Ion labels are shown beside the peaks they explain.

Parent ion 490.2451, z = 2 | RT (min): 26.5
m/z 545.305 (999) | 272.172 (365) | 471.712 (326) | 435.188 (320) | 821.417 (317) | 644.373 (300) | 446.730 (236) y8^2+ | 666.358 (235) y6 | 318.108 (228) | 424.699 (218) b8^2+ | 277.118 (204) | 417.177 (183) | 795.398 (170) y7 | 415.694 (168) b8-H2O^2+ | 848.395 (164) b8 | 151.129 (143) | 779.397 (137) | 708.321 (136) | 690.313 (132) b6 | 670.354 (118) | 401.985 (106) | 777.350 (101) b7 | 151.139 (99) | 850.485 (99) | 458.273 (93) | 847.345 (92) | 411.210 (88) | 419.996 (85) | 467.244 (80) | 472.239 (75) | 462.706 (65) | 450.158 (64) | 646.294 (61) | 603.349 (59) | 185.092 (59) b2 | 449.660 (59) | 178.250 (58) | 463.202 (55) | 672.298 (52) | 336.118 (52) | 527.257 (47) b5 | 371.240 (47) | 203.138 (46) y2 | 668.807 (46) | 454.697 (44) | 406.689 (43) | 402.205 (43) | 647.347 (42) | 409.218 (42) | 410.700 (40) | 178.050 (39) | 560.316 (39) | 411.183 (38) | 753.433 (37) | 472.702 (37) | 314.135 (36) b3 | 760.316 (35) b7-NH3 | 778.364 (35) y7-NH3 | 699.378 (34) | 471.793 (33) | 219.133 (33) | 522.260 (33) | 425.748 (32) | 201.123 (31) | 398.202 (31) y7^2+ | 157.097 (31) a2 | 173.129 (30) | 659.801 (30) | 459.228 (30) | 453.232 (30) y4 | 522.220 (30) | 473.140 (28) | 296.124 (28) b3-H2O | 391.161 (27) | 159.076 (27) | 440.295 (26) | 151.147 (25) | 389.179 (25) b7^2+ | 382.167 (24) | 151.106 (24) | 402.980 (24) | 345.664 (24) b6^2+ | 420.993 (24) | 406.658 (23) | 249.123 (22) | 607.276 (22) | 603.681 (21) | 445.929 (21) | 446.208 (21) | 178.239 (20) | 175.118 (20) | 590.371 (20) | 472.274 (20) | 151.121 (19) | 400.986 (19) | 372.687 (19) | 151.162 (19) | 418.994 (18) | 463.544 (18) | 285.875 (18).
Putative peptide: SPEGRYSAL
Confidence: 0.99
Other candidates: none found
Modifications: none
Calculated monoisotopic mass: 978.4771 Da
Precursor mass error: -1.4 ppm
Intensity explained: 22%
Backbone bonds with an ion: 7 of 8
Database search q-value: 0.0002
From protein: Pecanex-like protein 1 (PCNX1, Q96RV3)
Position in protein: 635-643
Organism: Homo sapiens

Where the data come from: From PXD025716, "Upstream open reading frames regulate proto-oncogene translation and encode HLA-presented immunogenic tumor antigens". organism=Homo sapiens. Sample conditions: material: CD34-enriched hematopoietic progenitor cells from mobilized blood; clinical group: benign (no hematological malignancy); extract: HLA class I peptides (W6/32 immunoaffinity); method: nano-LC-MS/MS, Orbitrap Fusion Lumos, CID, positive. Digestion enzyme: none used. Tandem mass spectra were obtained by CID.